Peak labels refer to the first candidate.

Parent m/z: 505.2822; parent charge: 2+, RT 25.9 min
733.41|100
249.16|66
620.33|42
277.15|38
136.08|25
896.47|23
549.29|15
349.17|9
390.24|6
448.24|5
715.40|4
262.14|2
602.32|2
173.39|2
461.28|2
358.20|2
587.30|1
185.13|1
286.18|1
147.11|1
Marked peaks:
* 147.11 = y1 +K
* 262.14 = y2 +D
* 349.17 = y3 +S
* 448.24 = y4 +V
* 549.29 = y5 +T
* 620.33 = y6 +A
* 733.41 = y7 +L
* 896.47 = y8 +Y
* 277.15 = b2 +LY
* 390.24 = b3 +L
* 461.28 = b4 +A
* 602.32 = y6-H2O
* 715.40 = y7-H2O
* 358.20 = y7-H2O²⁺
* 249.16 = a2
* 185.13 = LA internal
* 286.18 = LAT internal
* 136.08 = immonium Y
Candidates:
  LYLATVSDK 0.99
PTMs: none; Formula: C46H76N10O15; Calculated mass: 1008.5492 Da; Cleavages seen: 8 of 8; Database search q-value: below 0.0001; Protein match: DNA-directed RNA polymerase subunit alpha (rpoA, A0A0D8FWV2); Location: 124-132; Residues whose order the peaks leave open: none

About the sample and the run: Organism of origin: Ferrimicrobium acidiphilum DSM 19497. Sample details: run type: fraction series; strain: DSM 19497; material: cells; fraction: basic reverse phase fraction 09. Digestion enzyme: trypsin. Data were collected with HCD fragmentation on Orbitrap Fusion.